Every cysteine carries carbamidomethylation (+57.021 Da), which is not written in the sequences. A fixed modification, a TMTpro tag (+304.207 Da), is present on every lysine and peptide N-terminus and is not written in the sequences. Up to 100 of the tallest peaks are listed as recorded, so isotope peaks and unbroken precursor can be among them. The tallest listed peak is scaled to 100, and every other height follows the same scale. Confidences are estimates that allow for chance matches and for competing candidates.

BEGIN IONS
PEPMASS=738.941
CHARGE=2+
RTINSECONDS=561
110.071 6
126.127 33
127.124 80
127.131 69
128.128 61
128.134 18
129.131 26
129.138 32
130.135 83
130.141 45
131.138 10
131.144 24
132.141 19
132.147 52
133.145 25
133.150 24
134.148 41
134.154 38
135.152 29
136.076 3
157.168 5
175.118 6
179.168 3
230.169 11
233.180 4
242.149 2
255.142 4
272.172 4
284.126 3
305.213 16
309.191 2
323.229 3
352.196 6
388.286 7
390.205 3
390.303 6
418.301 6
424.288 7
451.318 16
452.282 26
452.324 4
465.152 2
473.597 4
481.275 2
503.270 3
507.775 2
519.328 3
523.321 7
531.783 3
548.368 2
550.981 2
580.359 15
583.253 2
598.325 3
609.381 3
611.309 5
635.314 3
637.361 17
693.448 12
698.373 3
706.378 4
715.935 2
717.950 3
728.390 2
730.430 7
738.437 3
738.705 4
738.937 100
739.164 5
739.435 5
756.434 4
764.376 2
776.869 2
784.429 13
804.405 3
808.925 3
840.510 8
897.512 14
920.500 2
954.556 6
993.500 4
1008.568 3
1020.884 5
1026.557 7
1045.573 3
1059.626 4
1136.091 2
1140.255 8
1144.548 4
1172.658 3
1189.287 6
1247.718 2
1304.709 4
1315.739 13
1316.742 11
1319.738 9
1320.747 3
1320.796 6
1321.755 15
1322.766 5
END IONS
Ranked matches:
  FANFIEK (0.99)
Molecular formula: C58[13C]14H111N11[15N]4O17
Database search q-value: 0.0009
Protein: Peripherin (PRPH, P41219)
Order not shown by the fragments: none
Explained peaks: 451.318: y1+; 580.359: y2+; 693.448: y3+; 840.510: y4+; 954.556: y5+; 452.282: b1+; 523.321: b2+; 637.361: b3+; 784.429: b4+; 897.512: b5+; 1026.557: b6+; 1008.568: y6-NH3+; 424.288: a1+; 756.434: a4+; 730.430: precursor-NH3++; 738.937: precursor++; 305.213: cleaved tag; 126.127: tag reporter; 127.124: tag reporter; 127.131: tag reporter; 128.128: tag reporter; 128.134: tag reporter; 129.131: tag reporter; 129.138: tag reporter; 130.135: tag reporter; 130.141: tag reporter; 131.138: tag reporter; 131.144: tag reporter; 132.141: tag reporter; 132.147: tag reporter; 133.145: tag reporter; 133.150: tag reporter; 134.148: tag reporter; 134.154: tag reporter; 135.152: tag reporter; 452.324: y1+ 13C; 739.435: precursor++ 13C

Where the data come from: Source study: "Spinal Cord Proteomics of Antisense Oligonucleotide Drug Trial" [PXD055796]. Sample from Homo sapiens. Enzymatic digestion was performed using trypsin. Spectra were recorded on Orbitrap Astral using HCD fragmentation.